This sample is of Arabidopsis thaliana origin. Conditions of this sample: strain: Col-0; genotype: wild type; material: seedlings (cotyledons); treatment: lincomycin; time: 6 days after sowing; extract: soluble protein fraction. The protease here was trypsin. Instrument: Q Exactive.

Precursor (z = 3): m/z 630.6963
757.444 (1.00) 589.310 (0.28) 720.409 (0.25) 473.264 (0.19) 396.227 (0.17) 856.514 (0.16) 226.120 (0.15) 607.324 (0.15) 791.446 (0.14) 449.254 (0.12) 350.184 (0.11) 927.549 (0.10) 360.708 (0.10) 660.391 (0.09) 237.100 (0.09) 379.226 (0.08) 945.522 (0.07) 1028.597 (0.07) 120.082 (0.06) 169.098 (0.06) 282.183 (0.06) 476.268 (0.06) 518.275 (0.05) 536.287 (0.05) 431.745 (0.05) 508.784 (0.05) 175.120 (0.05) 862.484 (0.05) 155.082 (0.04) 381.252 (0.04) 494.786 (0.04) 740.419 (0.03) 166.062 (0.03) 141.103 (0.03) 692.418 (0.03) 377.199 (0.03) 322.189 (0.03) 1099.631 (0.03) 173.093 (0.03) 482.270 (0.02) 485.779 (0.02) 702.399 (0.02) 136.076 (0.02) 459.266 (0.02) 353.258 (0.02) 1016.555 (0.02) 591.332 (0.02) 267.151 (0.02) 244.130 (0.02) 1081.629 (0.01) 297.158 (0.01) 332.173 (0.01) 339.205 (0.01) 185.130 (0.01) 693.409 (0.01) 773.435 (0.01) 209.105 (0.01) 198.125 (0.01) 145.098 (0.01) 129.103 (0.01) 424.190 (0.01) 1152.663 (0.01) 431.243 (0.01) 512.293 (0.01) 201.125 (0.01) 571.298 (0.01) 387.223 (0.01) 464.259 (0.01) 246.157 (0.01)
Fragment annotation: 175.120: y1, 246.157: y2, 377.199: y3, 476.268: y4, 660.391: y6, 757.444: y7, 379.226: y7++, 856.514: y8, 927.549: y9, 1028.597: y10, 1099.631: y11, 166.062: b1, 237.100: b2, 350.184: b3, 449.254: b4, 536.287: b5, 607.324: b6, 720.409: b7, 360.708: b7++, 791.446: b8, 396.227: b8++, 862.484: b9, 431.745: b9++, 482.270: b10++, 740.419: y7-NH3, 1081.629: y11-H2O, 1152.663: y12-H2O, 332.173: b3-H2O, 431.243: b4-H2O, 518.275: b5-H2O, 589.310: b6-H2O, 702.399: b7-H2O, 773.435: b8-H2O, 387.223: b8-H2O++, 945.522: b10-H2O, 473.264: b10-H2O++, 1016.555: b11-H2O, 508.784: b11-H2O++, 209.105: a2, 322.189: a3, 692.418: a7, 141.103: int(PA-CO), 145.098: int(AT-CO), 155.082: int(AT-H2O), 169.098: int(PA), 173.093: int(AT), 185.130: int(AI), 226.120: int(AAT-H2O), 244.130: int(AAT), 282.183: int(PAL), 339.205: int(AVPA), 381.252: int(VPAL), 512.293: int(PALVM)
Peptide candidates:
#1 [Formyl]-HAIVSAIAATAVPALVMAR	fair